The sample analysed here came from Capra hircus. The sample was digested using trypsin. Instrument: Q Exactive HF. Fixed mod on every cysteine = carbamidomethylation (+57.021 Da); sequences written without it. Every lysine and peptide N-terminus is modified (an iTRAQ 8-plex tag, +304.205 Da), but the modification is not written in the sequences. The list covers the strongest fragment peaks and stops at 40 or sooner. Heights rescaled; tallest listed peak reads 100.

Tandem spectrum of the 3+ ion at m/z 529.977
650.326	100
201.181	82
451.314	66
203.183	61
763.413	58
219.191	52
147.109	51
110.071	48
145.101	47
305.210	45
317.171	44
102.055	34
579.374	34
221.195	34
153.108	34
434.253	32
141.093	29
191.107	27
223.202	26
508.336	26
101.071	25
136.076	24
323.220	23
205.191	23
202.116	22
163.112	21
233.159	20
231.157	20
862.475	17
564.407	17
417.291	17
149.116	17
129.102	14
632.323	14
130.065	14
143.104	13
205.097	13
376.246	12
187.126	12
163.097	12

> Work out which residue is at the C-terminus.
K = lysine.

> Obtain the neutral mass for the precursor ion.
1586.909 Da, from (m/z − 1.00728) × 3.

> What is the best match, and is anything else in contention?
* ESELVFGAK (98%)

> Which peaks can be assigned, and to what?
Imm-E = 102.055 | cleaved tag = 305.210 | b1 = 434.253 | y1 = 451.314 | y3 = 579.374 | b3-H2O = 632.323 | b3 = 650.326 | b4 = 763.413 | b5 = 862.475

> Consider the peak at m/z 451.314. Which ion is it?
The ion at m/z 451.314 is y1, corresponding to the last residue (K), charge 1+.

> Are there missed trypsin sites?
There are none.

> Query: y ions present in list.
y1 and y3.